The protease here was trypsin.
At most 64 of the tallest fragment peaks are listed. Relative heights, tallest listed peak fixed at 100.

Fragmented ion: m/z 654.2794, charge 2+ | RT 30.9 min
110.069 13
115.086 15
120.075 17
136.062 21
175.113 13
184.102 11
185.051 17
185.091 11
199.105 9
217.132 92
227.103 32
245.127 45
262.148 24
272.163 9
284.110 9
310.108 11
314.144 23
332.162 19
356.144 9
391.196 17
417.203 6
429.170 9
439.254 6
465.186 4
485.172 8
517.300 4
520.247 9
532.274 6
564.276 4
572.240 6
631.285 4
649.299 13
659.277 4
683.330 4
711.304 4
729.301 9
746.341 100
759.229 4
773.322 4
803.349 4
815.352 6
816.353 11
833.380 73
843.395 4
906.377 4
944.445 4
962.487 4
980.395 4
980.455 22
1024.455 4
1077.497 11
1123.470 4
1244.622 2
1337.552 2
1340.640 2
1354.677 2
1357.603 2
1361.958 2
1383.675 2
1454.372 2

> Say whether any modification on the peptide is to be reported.
No, nothing to report.

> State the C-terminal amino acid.
Arginine (R)

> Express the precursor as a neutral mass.
1306.544 Da = 2 × (m/z − 1.00728).

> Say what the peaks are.
175.113 = y_1+, 262.148 = y_2+, 391.196 = y_3+, 520.247 = y_4+, 649.299 = y_5+, 746.341 = y_6+, 833.380 = y_7+, 417.203 = y_7++, 980.455 = y_8+, 1077.497 = y_9+, 659.277 = b_6+, 245.127 = y_2-NH3+, 631.285 = y_5-H2O+, 729.301 = y_6-NH3+, 815.352 = y_7-H2O+, 816.353 = y_7-NH3+, 310.108 = b_3-H2O+, 185.091 = int(SP), 227.103 = int(PE), 314.144 = int(SPE), 332.162 = int(PFS)

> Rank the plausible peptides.
DDPFSPEEESR, 99%